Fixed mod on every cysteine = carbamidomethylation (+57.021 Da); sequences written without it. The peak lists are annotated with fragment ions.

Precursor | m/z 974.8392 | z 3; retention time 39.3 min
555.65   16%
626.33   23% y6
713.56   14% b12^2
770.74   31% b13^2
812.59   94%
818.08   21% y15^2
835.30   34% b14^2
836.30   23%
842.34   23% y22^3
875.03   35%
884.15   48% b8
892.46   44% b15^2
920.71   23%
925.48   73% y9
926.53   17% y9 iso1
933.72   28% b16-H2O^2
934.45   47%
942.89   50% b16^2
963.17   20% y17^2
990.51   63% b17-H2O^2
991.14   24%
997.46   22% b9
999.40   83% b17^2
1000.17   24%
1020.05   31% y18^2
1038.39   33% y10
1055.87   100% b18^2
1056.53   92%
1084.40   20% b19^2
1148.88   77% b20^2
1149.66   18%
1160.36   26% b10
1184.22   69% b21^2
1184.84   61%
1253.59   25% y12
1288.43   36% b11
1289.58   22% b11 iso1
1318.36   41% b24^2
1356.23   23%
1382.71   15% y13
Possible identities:
1. LVADDRVDLYQHDENTLIGEAPGILR 0.99
Molecular formula: C127H204N36O43
Theoretical neutral mass: 2921.4883 Da
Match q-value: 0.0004
Species: Trichococcus patagoniensis
Neutral mass: 2921.496 Da

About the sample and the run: The biological material was derived from Trichococcus patagoniensis. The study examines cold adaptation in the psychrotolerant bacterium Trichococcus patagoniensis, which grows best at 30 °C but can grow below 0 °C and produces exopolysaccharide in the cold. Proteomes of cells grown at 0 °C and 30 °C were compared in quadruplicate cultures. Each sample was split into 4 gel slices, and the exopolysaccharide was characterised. The sample: strain: DSM 18806T; material: cells; treatment: growth at 30 °C; extract: French press lysate, in-gel tryptic digest; fraction: gel slice c. The digest was prepared with trypsin. Fragmentation: CID; instrument: LTQ Orbitrap. Fragment m/z values are accurate only to about 0.5.